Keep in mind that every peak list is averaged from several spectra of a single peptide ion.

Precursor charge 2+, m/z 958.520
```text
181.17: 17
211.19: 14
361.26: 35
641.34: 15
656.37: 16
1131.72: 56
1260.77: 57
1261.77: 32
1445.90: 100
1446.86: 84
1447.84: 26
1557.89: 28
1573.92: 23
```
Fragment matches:
361.26,y3
1131.72,y10
1260.77,y11
1445.90,y13
1573.92,y14
656.37,b7
1261.77,y11 isotope
1446.86,y13 isotope
ID: ATAVQGQETNIITDLTLK
Reliability: fairly confident, 90%
Other contenders: none close
Modifications: none
Monoisotopic mass: 1915.0262 Da
Share of listed intensity explained: 80%
Bonds covered: 5 of 17

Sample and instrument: The sample was prepared from Zea mays. For these spectra the fragmentation method was HCD. Fragment m/z values are accurate only to about 0.5.